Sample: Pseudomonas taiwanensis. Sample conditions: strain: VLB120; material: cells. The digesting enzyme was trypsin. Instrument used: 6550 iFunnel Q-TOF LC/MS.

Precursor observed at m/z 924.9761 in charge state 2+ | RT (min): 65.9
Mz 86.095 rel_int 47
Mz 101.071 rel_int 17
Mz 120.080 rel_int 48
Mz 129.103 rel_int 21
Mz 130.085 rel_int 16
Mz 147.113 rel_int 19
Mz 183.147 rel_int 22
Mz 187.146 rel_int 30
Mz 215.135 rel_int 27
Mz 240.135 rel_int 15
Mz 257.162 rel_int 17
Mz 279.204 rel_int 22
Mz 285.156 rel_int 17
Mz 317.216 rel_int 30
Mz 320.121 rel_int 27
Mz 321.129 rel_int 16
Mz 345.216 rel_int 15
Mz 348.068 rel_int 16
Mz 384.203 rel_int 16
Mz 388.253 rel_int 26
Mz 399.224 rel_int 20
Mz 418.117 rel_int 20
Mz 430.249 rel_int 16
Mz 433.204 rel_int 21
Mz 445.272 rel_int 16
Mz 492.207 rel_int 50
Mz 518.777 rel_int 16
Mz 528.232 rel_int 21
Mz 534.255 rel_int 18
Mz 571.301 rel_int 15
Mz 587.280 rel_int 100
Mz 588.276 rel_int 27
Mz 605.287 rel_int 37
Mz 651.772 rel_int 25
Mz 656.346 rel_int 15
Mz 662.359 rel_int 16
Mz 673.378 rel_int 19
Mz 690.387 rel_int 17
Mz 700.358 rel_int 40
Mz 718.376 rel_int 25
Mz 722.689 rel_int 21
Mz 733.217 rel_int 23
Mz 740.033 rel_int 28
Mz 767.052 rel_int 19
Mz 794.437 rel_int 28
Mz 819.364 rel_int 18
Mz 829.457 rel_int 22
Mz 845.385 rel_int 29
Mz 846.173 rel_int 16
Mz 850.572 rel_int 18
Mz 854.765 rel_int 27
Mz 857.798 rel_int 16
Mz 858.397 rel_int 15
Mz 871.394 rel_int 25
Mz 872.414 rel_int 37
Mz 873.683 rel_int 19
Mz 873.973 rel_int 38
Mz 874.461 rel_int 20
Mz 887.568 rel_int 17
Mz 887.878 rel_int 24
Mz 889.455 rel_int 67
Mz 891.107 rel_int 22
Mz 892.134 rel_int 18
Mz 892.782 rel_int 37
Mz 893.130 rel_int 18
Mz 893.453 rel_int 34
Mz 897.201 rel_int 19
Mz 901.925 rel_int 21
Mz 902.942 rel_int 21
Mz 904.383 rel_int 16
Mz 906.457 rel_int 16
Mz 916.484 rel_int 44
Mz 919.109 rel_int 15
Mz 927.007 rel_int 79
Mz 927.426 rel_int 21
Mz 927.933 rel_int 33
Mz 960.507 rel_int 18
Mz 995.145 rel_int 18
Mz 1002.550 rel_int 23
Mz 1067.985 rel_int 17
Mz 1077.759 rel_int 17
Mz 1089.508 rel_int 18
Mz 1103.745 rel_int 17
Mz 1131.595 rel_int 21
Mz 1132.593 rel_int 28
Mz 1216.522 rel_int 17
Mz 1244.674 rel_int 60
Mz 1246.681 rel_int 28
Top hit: GFDATIIELSEGEVAGIK
Posterior probability: 99%
Alternative assignments: n/a
PTMs: none; Monoisotopic mass: 1847.9517 Da; Protein: Peptide chain release factor 2 (prfB, A0ABR6V5M7); Protein positions: 159-176
Fragment matches: 86.10: L/I immonium, 120.08: F immonium, 129.10: y1-H2O, 130.09: y1-NH3, 147.11: y1, 317.22: y3, 320.12: b3, 388.25: y4, 492.21: b5, 587.28: b6-H2O, 605.29: b6, 673.38: y7, 700.36: b7-H2O, 718.38: b7, 889.46: y9, 916.48: parent-NH3 2+, 960.51: b9, 1002.55: y10, 1131.60: y11, 1132.59: y11 isotope, 1244.67: y12